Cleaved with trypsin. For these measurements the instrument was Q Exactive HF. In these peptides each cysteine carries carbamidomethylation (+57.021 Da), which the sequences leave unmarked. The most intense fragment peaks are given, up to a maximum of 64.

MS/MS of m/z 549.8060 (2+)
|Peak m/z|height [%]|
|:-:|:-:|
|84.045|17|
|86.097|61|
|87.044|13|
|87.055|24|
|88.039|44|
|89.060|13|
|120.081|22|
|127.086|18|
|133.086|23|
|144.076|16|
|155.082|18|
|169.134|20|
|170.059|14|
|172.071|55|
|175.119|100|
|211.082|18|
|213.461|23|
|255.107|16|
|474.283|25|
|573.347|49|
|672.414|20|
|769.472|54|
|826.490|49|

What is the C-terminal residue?
It is arginine (R).

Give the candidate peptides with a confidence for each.
NGTGPVVWLR (0.99)

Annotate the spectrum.
imm. L/I (86.097), a1+ (87.055), internal GP-CO (127.086), a2+ (144.076), internal GP (155.082), b2+ (172.071), y1+ (175.119), b3-H2O+ (255.107), y3+ (474.283), y4+ (573.347), y5+ (672.414), y6+ (769.472), y7+ (826.490)

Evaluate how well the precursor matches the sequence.
A theoretical m/z of 549.8064 puts the error at -0.7 ppm.

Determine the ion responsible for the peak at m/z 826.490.
The peak at m/z 826.490 is y7+: the last 7 residues (GPVVWLR), charge 1+.

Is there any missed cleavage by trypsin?
No missed cleavages.

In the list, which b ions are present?
b2.